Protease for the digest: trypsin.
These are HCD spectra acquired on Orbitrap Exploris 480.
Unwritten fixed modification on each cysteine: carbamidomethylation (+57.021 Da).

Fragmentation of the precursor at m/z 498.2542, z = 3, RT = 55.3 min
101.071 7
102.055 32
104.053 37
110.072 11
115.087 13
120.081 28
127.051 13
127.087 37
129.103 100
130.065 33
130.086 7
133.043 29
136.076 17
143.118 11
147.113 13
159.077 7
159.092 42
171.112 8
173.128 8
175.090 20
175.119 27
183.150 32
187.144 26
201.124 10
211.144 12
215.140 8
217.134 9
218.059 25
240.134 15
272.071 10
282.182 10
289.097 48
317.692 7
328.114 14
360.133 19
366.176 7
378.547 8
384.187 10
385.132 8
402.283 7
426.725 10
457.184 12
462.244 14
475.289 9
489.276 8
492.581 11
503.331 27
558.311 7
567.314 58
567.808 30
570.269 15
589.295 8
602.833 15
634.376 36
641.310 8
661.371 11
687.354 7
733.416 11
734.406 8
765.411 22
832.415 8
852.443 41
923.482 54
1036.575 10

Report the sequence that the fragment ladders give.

With a charge of 3+, the precursor at m/z 498.2542 amounts to 1491.741 Da as a neutral molecule.

y fragments, read from the C-terminus, starting with one water and one proton (19.018):
y1 175.119: +156.101 = R
y3 402.283: +227.164 = a gap that fits K + V (order open)
y4 503.331: +101.048 = T
y5 634.376: +131.045 = M
y6 765.411: +131.035 = M
y7 852.443: +87.032 = S
y8 923.482: +71.039 = A
y9 1036.575: +113.093 = L/I
From the final y ion to the whole peptide (MH+): 456.17 = an open gap

The b series goes from the N-terminus, and its starting value is a proton (1.007):
b2 218.059: +217.052 = a gap that fits C(+57.02) + G (order open)
b3 289.097: +71.038 = A
b4 360.133: +71.036 = A
b5 457.184: +97.051 = P
b6 570.269: +113.085 = L/I
b7 641.310: +71.041 = A

So far the sequence reads [217.052]AAPLASMMT[227.164]R, with masses in place of the unread parts. Leu and Ile weigh the same, so both are written L.

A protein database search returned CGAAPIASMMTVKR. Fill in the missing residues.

Gap 217.052 -> C(+57.02)G (217.052)
Gap 227.164 -> VK (227.163)
Total: 1491.736 Da calculated, 1491.741 Da from the precursor.

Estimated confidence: 0.99
Assigned peaks: immonium M (104.053), a1 (133.043), internal AS (159.077), internal TV-CO (173.128), y1 (175.119), internal PI-CO (183.150), internal TV (201.124), internal PI (211.144), b2 (218.059), internal AAP (240.134), internal API (282.182), b3 (289.097), y5²⁺ (317.692), b4 (360.133), y3 (402.283), y7²⁺ (426.725), b5 (457.184), y8²⁺ (462.244), precursor-NH3³⁺ (492.581), y4 (503.331), y10-H2O²⁺ (558.311), y10²⁺ (567.314), b6 (570.269), y11²⁺ (602.833), y5 (634.376), b7 (641.310), y6 (765.411), y7 (852.443), y8 (923.482), y9 (1036.575)